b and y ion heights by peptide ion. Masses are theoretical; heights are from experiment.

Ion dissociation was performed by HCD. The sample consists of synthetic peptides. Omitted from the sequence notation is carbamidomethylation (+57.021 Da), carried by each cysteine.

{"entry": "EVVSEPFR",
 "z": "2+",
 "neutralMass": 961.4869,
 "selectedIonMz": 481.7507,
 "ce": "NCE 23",
 "mz_values": [175.119,229.118,318.161,322.187,328.187,367.695,415.219,417.229,419.240,548.283,635.315,734.383],
 "intensity_values": [0.03,0.30,0.05,0.01,0.07,0.25,0.02,0.02,0.63,0.23,1.00,0.67],
 "label": ["y1","b2","y5(2+)","y2","b3","y6(2+)","b4","y7(2+)","y3","y4","y5","y6"]}

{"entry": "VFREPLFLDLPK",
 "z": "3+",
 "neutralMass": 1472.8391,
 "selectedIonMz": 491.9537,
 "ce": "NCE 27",
 "mz_values": [147.113,244.166,247.144,266.648,293.184,315.174,357.250,366.718,371.716,403.245,445.250,471.787,472.277,501.792,532.288,559.306,585.361,614.358,629.341,687.893,732.429,742.425,845.513,889.493,942.566,1117.604],
 "intensity_values": [0.04,0.73,0.05,0.08,0.10,0.56,0.25,0.19,0.19,0.04,0.09,0.01,0.55,0.02,0.25,0.02,0.79,0.24,0.32,0.64,1.00,0.71,0.04,0.22,0.01,0.02],
 "label": ["y1","y2","b2","b4(2+)","y5(2+)","b5(2+)","y3","y6(2+)","b6(2+)","b3","b7(2+)","y8(2+)","y4","b8(2+)","b4","b9(2+)","y5","y10(2+)","b5","y11(2+)","y6","b6","y7","b7","y8","b9"]}

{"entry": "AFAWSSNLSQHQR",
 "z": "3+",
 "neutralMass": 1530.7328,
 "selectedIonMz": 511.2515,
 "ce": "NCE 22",
 "mz_values": [219.113,290.150,303.178,440.236,476.229,485.247,528.763,621.802,655.327,657.321,730.855,1056.518],
 "intensity_values": [0.21,0.06,0.01,0.01,0.01,0.05,0.28,0.45,0.03,1.00,0.04,0.02],
 "label": ["b2","b3","y2","y3","b4","y8(2+)","y9(2+)","y10(2+)","y5","y11(2+)","y12(2+)","y9"]}

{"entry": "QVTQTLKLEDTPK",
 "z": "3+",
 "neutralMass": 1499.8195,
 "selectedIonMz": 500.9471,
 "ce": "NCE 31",
 "mz_values": [147.113,228.134,244.166,329.182,345.213,351.687,415.735,460.240,472.277,522.800,578.814,586.830,589.283,637.354,671.372,677.864,686.888,702.367,830.462,943.546,1044.594],
 "intensity_values": [0.36,0.08,0.51,0.05,0.31,0.05,0.32,0.14,0.19,0.56,0.21,0.27,0.22,1.00,0.04,0.07,0.13,0.45,0.22,0.07,0.12],
 "label": ["y1","b2","y2","b3","y3","y6(2+)","y7(2+)","y4","y8(2+)","y9(2+)","b10(2+)","y10(2+)","y5","y11(2+)","b6","b12(2+)","y12(2+)","y6","y7","y8","y9"]}

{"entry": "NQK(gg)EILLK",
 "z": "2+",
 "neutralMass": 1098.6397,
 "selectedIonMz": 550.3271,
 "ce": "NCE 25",
 "mz_values": [147.113,243.109,260.197,373.281,429.276,485.247,486.365,493.306,614.289,615.408,727.373,840.457,857.545,953.541],
 "intensity_values": [0.50,0.38,0.36,0.35,0.06,0.08,0.15,0.98,0.04,0.45,0.14,0.24,1.00,0.34],
 "label": ["y1","b2","y2","y3","y6(2+)","b3","y4","y7(2+)","b4","y5","b5","b6","y6","b7"]}

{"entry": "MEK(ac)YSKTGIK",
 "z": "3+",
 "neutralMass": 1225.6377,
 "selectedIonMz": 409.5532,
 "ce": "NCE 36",
 "mz_values": [147.113,209.637,260.197,261.090,317.218,398.732,418.266,431.196,483.785,546.361,548.306,633.393,796.456,966.562],
 "intensity_values": [1.00,0.01,0.17,0.15,0.47,0.07,0.88,0.30,0.16,0.27,0.02,0.78,0.78,0.02],
 "label": ["y1","y4(2+)","y2","b2","y3","y7(2+)","y4","b3","y8(2+)","y5","y9(2+)","y6","y7","y8"]}

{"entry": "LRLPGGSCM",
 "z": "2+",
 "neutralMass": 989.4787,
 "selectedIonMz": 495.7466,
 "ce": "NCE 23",
 "mz_values": [150.058,270.192,297.690,310.089,341.206,383.277,397.121,421.221,454.142,480.329,511.164,537.351,594.372,608.217,681.404,721.301,841.435,877.402],
 "intensity_values": [0.67,0.25,0.02,0.59,0.11,0.58,0.10,0.55,0.04,0.06,0.06,0.10,0.29,0.64,0.90,0.28,1.00,0.04],
 "label": ["y1","b2","b6(2+)","y2","b7(2+)","b3","y3","b8(2+)","y4","b4","y5","b5","b6","y6","b7","y7","b8","y8"]}

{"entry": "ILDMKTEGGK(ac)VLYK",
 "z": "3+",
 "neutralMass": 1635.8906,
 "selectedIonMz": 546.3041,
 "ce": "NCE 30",
 "mz_values": [147.113,227.175,310.176,342.202,423.260,522.329,582.835,648.355,705.869,749.456,762.411,806.477,935.520,1036.567,1164.662,1214.645],
 "intensity_values": [0.08,0.13,0.11,0.03,0.07,0.05,0.23,0.34,1.00,0.03,0.76,0.18,0.16,0.40,0.04,0.01],
 "label": ["y1","b2","y2","b3","y3","y4","y10(2+)","y11(2+)","y12(2+)","y6","y13(2+)","y7","y8","y9","y10","b11"]}

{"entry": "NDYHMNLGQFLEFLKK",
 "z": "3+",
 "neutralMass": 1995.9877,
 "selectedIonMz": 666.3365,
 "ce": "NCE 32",
 "mz_values": [147.113,230.077,275.208,388.145,388.292,389.247,393.140,444.687,462.781,473.198,530.199,535.360,537.227,555.321,661.240,664.403,734.405,775.283,777.487,802.935,888.367,924.555,945.388,1052.614,1073.447,1109.635,1220.515],
 "intensity_values": [0.60,0.33,0.50,0.11,0.22,0.16,0.13,0.14,0.28,0.25,0.28,0.38,0.22,0.10,0.26,0.95,0.10,0.71,1.00,0.30,0.29,0.99,0.46,0.20,0.47,0.35,0.12],
 "label": ["y1","b2","y2","b6(2+)","y3","y6(2+)","b3","b7(2+)","y7(2+)","b8(2+)","b4","y4","b9(2+)","y9(2+)","b5","y5","y12(2+)","b6","y6","y13(2+)","b7","y7","b8","y8","b9","y9","b10"]}

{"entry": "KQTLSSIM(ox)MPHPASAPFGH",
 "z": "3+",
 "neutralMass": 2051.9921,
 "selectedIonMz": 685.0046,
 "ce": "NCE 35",
 "mz_values": [156.077,213.098,257.161,358.208,360.167,392.193,457.219,460.722,471.293,509.249,528.257,615.289,645.357,648.287,704.829,748.345,758.441,763.379,783.378,791.861,798.897,898.927,905.476,920.437,949.469,1017.490,1148.531,1295.566],
 "intensity_values": [1.00,0.28,0.09,0.04,0.04,0.04,0.29,0.03,0.02,0.03,0.05,0.06,0.02,0.05,0.02,0.03,0.03,0.03,0.29,0.06,0.04,0.02,0.01,0.02,0.01,0.14,0.02,0.02],
 "label": ["y1","y2","b2","b3","y3","y8(2+)","y4","y9(2+)","b4","y10(2+)","y5","y6","b6","y12(2+)","y13(2+)","y14(2+)","b7","b14(2+)","y8","y15(2+)","b15(2+)","y17(2+)","b8","y9","b18(2+)","y10","y11","y12"]}

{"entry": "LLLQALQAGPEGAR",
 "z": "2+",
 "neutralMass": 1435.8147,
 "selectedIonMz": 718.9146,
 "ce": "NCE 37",
 "mz_values": [175.119,227.175,246.156,303.178,340.259,432.220,468.318,529.273,539.355,586.294,652.439,657.331,785.390,898.474,969.511,1097.570,1210.654,1323.738],
 "intensity_values": [0.27,1.00,0.03,0.42,0.11,0.03,0.04,0.24,0.13,0.89,0.02,0.85,0.73,0.80,0.96,0.44,0.27,0.01],
 "label": ["y1","b2","y2","y3","b3","y4","b4","y5","b5","y6","b6","y7","y8","y9","y10","y11","y12","y13"]}

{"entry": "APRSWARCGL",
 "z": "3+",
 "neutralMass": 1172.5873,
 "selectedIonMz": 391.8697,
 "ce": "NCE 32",
 "mz_values": [132.102,169.097,189.123,349.154,412.230,413.228,503.256,505.255,521.754,551.782,576.292,598.310,669.347,762.372,849.404],
 "intensity_values": [0.18,0.03,0.03,0.05,0.03,0.10,0.10,0.14,0.10,1.00,0.27,0.07,0.04,0.03,0.13],
 "label": ["y1","b2","y2","y3","b4","b7(2+)","y8(2+)","y4","b9(2+)","y9(2+)","y5","b5","b6","y6","y7"]}

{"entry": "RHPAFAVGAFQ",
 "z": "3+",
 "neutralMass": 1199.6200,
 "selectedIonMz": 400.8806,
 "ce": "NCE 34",
 "mz_values": [147.076,196.114,231.632,294.145,294.167,305.166,340.685,390.219,391.220,418.730,462.257,592.309,609.326,680.363,779.431,836.453,907.490],
 "intensity_values": [1.00,0.02,0.28,0.08,0.15,0.75,0.89,0.09,0.01,0.17,0.28,0.01,0.29,0.62,0.02,0.30,0.09],
 "label": ["y1","b3(2+)","b4(2+)","y2","b2","b5(2+)","b6(2+)","b7(2+)","b3","b8(2+)","b4","y6","b5","b6","b7","b8","b9"]}

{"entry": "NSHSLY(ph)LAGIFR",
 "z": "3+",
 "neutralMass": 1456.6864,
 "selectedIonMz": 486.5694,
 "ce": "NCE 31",
 "mz_values": [175.119,322.187,339.141,391.647,426.173,435.271,492.293,539.257,563.330,676.414,782.287,895.371],
 "intensity_values": [0.12,0.17,0.02,0.04,0.04,0.13,1.00,0.10,0.56,0.04,0.56,0.17],
 "label": ["y1","y2","b3","b6(2+)","b4","y3","y4","b5","y5","y6","b6","b7"]}